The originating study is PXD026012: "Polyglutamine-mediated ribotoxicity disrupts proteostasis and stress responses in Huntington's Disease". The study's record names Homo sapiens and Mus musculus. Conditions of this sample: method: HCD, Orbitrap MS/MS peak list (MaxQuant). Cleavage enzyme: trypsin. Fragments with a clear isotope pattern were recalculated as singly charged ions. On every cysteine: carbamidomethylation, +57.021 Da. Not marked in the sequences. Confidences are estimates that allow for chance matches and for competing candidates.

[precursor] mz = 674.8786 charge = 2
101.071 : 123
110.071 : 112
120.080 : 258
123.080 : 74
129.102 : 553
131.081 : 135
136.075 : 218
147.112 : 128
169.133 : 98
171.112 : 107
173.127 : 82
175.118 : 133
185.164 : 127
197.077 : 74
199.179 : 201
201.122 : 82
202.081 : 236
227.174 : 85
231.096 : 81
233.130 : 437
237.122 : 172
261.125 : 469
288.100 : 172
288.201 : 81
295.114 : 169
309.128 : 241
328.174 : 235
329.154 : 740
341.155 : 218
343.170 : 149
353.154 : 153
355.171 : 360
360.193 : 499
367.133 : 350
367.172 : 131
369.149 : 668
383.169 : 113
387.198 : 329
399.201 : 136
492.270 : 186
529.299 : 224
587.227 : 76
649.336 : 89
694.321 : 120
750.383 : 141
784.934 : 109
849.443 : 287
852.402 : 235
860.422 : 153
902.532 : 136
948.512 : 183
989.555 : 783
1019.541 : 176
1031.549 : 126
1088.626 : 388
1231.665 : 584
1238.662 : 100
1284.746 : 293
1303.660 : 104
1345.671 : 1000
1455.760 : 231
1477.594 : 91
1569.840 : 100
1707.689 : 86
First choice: M[Oxidation]LVSGAGDIKLTK
Match probability: 90%
Modifications: oxidation on M1
Error: -0.4 ppm
Bond coverage: 5 of 12
Measured neutral mass: 1347.743 Da
Labelled peaks: [(129.102, "y(1)-H2O"), (147.112, "y(1)"), (233.130, "a(2)"), (261.125, "b(2)"), (360.193, "b(3)"), (860.422, "b(9)"), (902.532, "y(9)"), (989.555, "y(10)"), (1088.626, "y(11)")]